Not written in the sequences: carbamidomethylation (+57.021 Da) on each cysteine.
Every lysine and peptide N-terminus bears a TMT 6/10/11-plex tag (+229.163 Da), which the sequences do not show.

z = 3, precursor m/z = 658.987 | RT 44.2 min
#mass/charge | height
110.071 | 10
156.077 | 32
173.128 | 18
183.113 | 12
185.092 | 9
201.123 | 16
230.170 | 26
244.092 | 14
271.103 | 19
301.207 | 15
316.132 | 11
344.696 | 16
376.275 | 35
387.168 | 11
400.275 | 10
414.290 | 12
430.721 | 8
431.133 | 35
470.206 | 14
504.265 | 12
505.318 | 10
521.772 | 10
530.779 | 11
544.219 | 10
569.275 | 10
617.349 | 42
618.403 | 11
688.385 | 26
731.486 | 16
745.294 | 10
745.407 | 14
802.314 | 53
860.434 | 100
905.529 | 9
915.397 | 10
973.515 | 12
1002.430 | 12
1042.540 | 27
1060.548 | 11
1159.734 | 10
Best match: Q(-17.03)YLAGDLSLGSNICDH
How sure: fair, 75%
Neutral mass: 1973.939 Da
Identified fragments:
* 110.071 = immonium H
* 156.077 = y1
* 173.128 = internal LS-CO
* 183.113 = internal LS-H2O
* 201.123 = internal LS
* 230.170 = tag ion
* 244.092 = internal AGD
* 271.103 = y2
* 431.133 = y3
* 504.265 = b2
* 544.219 = y4
* 617.349 = b3
* 688.385 = b4
* 745.294 = y6
* 745.407 = b5
* 802.314 = y7
* 860.434 = b6
* 915.397 = y8
* 973.515 = b7
* 1002.430 = y9
* 1042.540 = b8-H2O
* 1060.548 = b8

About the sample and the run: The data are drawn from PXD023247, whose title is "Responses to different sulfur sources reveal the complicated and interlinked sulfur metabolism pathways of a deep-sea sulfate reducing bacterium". This one is from Oceanidesulfovibrio marinus. Sample details: run type: fraction series; strain: CS1; material: cells. Proteolytic enzyme: trypsin. Peptides were fragmented with HCD and the spectra were recorded on Q Exactive Plus.